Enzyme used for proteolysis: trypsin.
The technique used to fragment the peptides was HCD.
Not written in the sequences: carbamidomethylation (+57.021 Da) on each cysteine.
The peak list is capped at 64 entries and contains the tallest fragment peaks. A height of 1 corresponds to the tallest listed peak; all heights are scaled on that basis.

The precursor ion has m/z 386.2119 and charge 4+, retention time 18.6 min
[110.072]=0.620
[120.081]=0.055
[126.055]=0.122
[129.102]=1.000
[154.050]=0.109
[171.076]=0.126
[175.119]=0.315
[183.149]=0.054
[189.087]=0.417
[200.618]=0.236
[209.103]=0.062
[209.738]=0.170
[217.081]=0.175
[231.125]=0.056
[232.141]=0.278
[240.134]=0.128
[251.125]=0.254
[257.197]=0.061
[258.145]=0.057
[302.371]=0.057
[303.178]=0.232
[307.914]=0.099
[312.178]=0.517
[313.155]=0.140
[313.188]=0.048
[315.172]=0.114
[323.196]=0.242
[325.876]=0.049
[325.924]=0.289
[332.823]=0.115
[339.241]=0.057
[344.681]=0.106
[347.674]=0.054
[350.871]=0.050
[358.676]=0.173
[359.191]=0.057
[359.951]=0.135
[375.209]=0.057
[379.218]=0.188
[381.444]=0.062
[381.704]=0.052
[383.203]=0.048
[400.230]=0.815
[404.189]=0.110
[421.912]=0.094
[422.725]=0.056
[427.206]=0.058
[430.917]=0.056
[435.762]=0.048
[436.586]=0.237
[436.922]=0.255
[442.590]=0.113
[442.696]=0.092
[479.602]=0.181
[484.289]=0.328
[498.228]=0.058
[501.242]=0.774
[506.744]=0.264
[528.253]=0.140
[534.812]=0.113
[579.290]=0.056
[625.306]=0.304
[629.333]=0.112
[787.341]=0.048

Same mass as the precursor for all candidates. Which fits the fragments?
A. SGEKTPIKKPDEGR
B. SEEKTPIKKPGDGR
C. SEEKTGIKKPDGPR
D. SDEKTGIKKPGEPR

Candidate B. How many b and y ions match? 2 for A, 14 for B, 6 for C and 1 for D.

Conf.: secure, 99%
Matched peaks: 175.119 y1, 189.087 a2, 217.081 b2, 232.141 y2, 251.125 y5++, 315.172 y6++, 323.196 y9+++, 339.241 PIK internal, 359.191 EKT internal, 379.218 y7++, 404.189 y4, 435.762 y8++, 442.590 y12+++, 484.289 y9++, 501.242 y5, 534.812 y10++, 629.333 y6